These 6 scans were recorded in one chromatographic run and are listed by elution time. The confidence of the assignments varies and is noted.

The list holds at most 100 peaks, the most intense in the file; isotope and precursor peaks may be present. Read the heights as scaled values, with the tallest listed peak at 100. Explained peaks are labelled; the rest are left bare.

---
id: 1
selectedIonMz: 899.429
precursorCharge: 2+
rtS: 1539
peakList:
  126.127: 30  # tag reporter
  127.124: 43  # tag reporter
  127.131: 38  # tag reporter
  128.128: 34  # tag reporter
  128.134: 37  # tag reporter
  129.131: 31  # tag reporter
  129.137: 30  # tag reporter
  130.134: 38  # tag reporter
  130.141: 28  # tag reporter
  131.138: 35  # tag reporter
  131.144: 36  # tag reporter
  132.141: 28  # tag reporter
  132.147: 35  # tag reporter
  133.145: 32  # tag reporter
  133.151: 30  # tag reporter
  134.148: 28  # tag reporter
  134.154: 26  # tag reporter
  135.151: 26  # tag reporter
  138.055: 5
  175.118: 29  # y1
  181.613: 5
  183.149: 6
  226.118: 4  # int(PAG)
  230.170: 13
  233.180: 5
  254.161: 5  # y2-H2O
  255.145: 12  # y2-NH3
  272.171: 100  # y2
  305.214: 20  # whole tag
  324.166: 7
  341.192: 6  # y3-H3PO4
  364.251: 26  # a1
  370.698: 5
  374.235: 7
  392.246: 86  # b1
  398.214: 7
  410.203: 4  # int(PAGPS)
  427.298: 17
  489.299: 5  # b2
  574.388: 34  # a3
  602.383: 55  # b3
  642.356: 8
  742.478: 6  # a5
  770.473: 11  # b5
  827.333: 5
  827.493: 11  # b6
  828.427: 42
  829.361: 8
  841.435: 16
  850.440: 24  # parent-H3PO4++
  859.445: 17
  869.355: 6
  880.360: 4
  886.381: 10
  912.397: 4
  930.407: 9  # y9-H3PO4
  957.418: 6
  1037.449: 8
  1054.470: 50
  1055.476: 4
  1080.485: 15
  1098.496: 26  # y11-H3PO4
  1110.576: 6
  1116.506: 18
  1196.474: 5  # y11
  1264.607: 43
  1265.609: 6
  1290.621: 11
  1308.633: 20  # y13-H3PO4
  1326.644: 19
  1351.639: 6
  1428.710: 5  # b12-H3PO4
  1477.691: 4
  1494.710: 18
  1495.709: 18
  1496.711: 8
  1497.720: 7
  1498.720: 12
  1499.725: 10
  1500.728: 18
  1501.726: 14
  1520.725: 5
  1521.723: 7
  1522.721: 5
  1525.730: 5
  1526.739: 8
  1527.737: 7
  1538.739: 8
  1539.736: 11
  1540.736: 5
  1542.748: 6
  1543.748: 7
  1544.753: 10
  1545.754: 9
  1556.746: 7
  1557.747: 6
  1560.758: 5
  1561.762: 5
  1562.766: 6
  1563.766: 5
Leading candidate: (+304.21)-SPLPAGPSSC(+57.02)TS(+79.97)PR (98%)
Cleavages seen: 7 of 13
Neutral mass: 1796.843 Da

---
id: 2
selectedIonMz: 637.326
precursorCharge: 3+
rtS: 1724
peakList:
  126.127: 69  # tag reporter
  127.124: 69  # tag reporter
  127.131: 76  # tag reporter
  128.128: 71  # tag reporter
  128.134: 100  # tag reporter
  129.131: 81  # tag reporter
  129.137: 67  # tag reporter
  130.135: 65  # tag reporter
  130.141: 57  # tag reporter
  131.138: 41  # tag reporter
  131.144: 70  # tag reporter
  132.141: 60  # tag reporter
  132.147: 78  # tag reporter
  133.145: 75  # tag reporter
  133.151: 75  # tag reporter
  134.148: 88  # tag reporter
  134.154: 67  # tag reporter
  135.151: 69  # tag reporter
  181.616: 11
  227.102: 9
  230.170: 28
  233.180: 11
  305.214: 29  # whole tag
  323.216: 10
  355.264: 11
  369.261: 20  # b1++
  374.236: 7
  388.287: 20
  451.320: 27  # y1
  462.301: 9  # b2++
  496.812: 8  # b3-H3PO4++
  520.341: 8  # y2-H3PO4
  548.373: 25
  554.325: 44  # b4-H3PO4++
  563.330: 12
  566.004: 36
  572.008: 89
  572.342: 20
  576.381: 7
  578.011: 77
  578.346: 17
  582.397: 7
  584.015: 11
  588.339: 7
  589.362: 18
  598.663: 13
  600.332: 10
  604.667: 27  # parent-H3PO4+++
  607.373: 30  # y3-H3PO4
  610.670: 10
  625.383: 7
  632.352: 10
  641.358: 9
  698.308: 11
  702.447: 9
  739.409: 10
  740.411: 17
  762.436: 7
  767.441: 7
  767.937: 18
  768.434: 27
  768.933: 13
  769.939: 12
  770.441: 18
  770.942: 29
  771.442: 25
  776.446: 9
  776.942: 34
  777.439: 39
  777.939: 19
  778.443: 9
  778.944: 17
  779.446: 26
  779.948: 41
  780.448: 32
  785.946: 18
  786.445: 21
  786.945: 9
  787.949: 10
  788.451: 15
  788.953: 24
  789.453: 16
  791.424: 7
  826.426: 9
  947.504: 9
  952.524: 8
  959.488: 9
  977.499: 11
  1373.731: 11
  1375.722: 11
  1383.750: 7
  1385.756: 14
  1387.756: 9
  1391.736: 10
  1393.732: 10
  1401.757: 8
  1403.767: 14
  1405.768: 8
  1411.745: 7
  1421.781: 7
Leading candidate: (+304.21)-K(+304.21)WS(+79.97)DSS(+79.97)K(+304.21) (75%); or (+304.21)-K(+304.21)WS(+79.97)DS(+79.97)SK(+304.21) (15%)
The doubt is over which residue is modified.
Neutral mass: 1908.956 Da

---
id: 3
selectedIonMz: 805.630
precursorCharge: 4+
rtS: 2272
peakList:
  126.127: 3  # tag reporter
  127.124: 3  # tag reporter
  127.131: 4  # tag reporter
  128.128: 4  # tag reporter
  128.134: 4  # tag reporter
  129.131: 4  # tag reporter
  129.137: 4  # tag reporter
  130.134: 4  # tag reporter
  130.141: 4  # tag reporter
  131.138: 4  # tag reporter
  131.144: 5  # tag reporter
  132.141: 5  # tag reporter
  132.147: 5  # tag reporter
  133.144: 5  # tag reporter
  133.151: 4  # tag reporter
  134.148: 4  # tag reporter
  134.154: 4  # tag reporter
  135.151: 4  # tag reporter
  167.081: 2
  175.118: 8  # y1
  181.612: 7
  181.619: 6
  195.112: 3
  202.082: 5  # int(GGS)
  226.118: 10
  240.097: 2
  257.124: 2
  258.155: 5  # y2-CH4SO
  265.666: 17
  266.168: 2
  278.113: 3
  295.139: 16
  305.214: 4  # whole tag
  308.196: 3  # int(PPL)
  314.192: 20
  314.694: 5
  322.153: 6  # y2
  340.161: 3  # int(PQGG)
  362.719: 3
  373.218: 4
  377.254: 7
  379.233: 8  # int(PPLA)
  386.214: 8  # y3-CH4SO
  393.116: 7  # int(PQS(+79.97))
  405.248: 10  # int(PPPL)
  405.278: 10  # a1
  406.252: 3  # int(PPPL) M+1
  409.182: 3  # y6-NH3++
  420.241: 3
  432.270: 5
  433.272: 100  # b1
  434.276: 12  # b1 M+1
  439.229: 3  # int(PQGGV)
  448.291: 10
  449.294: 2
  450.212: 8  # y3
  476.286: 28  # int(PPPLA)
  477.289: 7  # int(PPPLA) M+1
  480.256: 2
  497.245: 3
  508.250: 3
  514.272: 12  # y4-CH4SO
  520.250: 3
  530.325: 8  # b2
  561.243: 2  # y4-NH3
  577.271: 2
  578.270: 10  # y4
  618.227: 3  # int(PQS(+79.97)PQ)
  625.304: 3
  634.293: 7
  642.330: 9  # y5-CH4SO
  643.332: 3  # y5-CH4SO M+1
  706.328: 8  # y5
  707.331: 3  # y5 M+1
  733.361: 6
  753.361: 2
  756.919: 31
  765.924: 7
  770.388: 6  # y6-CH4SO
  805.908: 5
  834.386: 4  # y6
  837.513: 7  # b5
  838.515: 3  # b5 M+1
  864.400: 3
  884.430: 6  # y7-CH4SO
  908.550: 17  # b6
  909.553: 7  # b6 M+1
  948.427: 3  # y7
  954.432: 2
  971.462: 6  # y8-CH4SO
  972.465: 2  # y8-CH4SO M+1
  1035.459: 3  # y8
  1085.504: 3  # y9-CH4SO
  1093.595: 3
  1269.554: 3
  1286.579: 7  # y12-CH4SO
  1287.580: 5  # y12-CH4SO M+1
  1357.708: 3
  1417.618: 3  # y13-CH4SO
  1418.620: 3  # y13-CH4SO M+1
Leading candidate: (+304.21)-QPPPLAPQS(+79.97)PQGGVMGGSNSNQQQQM(+15.99)R (60%); or (+304.21)-QPPPLAPQSPQGGVMGGS(+79.97)NSNQQQQM(+15.99)R (25%)
The doubt is over which residue is modified.
Neutral mass: 3218.491 Da

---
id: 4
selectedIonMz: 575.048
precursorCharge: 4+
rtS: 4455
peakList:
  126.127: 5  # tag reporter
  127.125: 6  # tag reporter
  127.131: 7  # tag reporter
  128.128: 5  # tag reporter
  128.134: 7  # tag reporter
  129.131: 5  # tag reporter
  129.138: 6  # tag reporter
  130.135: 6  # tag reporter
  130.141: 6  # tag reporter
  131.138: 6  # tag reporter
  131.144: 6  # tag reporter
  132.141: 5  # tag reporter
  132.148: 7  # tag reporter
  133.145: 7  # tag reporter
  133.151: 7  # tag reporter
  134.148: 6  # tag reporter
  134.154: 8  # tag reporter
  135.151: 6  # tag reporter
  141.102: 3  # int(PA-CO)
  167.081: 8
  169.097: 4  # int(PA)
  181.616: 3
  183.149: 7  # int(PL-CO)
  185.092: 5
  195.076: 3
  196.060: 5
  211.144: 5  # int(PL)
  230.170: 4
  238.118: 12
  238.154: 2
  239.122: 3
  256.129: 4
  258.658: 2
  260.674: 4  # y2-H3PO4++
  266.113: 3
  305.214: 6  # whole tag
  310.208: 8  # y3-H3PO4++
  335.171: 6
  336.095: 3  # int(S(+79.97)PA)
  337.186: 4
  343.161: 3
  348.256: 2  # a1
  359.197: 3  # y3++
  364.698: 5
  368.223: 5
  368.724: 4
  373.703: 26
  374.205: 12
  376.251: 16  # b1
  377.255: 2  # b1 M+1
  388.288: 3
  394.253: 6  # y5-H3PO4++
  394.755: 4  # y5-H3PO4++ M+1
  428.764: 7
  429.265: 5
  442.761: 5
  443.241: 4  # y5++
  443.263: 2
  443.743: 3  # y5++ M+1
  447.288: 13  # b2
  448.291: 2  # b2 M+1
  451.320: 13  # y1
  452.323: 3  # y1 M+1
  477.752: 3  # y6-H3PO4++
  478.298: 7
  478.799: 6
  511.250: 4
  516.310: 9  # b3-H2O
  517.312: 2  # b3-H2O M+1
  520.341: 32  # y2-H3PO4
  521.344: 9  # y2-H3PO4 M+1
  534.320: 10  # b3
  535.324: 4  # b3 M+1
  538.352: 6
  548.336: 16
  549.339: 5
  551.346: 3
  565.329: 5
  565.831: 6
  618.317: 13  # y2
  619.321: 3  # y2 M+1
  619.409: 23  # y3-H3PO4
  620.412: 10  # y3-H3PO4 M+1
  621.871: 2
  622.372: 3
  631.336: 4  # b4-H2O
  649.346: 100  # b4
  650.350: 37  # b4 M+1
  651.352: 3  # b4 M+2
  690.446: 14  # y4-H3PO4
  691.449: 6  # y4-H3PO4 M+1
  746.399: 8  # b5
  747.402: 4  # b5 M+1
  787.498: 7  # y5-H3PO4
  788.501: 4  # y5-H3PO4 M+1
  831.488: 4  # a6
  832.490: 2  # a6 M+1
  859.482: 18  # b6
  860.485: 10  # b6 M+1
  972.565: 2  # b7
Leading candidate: (+304.21)-AASDPLLSSVS(+79.97)PAVS(+79.97)K(+304.21) (98%)
Cleavages seen: 11 of 15
Neutral mass: 2296.163 Da

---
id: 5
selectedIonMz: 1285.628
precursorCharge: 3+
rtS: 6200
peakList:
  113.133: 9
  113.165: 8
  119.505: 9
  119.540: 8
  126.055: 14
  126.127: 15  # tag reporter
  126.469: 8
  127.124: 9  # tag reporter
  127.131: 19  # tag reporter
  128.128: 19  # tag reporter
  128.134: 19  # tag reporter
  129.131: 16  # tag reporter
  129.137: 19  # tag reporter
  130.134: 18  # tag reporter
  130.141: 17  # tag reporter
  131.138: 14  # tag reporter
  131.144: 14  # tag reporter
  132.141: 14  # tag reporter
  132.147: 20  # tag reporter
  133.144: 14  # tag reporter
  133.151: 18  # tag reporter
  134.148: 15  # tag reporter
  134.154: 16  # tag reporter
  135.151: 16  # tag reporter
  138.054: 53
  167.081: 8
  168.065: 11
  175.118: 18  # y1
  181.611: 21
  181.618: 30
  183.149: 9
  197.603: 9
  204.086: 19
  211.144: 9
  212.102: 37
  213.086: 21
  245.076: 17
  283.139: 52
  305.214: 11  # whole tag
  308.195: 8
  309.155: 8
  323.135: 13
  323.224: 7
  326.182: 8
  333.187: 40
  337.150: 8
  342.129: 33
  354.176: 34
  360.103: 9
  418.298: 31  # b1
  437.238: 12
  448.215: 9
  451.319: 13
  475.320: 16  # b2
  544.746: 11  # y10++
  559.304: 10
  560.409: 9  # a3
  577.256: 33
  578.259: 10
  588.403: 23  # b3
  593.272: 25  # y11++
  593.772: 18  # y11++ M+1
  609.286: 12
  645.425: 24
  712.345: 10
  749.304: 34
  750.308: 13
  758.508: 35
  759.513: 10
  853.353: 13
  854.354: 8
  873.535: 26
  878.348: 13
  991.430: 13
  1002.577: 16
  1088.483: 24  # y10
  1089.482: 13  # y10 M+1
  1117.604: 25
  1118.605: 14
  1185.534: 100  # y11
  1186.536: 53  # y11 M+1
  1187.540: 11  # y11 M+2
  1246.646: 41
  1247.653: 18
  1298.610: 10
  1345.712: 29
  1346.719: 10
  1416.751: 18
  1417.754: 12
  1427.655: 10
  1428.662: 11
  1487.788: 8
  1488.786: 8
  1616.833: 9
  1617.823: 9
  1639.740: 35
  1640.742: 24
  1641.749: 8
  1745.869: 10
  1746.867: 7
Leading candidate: (+304.21)-LGLHPAGAT(+79.97)AHAC(+57.02)RGMTSIRARPGLTS(+79.97)AM(+15.99)LGSR (15%); or (+304.21)-LGLHPAGAT(+79.97)AHAC(+57.02)RGMTSIRARPGLTSAM(+15.99)LGS(+79.97)R (15%); or (+304.21)-LGLHPAGAT(+79.97)AHAC(+57.02)RGMTSIRARPGLT(+79.97)SAM(+15.99)LGSR (5%); or (+304.21)-LGLHPAGATAHAC(+57.02)RGMTS(+79.97)IRARPGLTS(+79.97)AM(+15.99)LGSR (5%)
The doubt is over which residue is modified.
Neutral mass: 3853.862 Da

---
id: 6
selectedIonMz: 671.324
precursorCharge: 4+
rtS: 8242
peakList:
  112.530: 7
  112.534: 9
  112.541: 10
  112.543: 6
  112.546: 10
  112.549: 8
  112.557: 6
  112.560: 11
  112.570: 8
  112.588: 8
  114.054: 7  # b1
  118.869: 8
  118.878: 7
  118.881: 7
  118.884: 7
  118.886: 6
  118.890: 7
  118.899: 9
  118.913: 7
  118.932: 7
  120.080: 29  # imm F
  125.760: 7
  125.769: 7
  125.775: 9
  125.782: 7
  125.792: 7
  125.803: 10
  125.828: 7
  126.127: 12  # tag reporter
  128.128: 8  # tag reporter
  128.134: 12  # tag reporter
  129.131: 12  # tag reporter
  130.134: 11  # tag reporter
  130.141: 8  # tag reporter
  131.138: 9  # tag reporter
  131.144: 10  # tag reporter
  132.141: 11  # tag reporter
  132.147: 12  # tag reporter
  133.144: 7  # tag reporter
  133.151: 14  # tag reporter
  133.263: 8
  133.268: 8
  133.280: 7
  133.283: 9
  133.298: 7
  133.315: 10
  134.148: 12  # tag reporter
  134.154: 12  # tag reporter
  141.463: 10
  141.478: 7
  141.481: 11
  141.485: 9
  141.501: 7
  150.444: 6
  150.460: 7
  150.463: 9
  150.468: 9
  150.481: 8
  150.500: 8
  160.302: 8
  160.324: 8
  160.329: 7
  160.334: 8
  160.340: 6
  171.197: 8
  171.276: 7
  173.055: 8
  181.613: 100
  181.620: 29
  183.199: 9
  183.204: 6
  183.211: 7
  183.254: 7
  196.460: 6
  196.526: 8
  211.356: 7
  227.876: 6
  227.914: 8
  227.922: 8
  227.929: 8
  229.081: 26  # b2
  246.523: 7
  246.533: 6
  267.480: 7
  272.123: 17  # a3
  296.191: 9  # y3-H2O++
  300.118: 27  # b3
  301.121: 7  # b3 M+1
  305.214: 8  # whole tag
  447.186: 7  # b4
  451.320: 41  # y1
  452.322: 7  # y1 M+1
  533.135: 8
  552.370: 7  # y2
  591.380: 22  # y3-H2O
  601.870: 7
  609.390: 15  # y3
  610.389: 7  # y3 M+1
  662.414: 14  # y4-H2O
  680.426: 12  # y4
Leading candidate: (+42.01)-ADAFGDELFSVFEGDSTTAAGTK(+304.21) (90%)
Cleavages seen: 8 of 22
Neutral mass: 2681.267 Da

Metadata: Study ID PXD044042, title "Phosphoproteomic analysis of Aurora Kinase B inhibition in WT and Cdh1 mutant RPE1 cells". The sample was prepared from Homo sapiens. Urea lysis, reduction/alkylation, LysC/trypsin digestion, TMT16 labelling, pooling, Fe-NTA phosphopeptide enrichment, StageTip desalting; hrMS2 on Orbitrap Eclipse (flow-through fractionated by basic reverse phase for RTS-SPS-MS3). The sample: strain: RPE1; material: cells; tmt mix: wild type and Cdh1 mutant, barasertib and untreated. Protein digestion was performed with trypsin. Instrument and fragmentation method: Orbitrap Eclipse, HCD.